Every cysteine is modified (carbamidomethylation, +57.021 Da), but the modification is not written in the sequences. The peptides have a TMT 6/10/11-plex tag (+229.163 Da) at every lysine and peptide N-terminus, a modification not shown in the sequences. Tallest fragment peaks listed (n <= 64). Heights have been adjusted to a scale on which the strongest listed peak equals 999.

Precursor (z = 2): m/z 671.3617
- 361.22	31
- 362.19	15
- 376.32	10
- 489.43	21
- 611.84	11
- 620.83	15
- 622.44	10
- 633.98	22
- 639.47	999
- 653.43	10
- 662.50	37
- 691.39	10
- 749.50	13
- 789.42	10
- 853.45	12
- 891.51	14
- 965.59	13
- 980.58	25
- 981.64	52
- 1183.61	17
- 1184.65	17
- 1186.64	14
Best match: MSEM[+15.9949]ELK
Chance of being right: 50%
Other possibilities: M[+15.9949]SEMELK (40%)
The site of the modification is ambiguous.
Organism: Homo sapiens
Interpreted peaks (best match):
| m/z | ion |
|---|---|
| 981.64 | y6 |
| 662.50 | p-H2O²⁺ |
| 361.22 | b1 |
| 489.43 | y2 |
| 853.45 | b5 |
| 376.32 | y1 |

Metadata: The sample comes from Homo sapiens. Recorded for this sample: run type: fraction series; strain: Jurkat; material: cells; health: T-cell acute lymphoblastic leukemia cell line; time: 4 hours; tmt channels: vehicle (DMSO) x3, ALV1 1 µM, ALV2 1 µM; fraction: 14. For digestion, trypsin was used. Instrument: Orbitrap Fusion Lumos; fragmentation: CID. Low-resolution MS/MS; allow 0.5 m/z on fragment masses.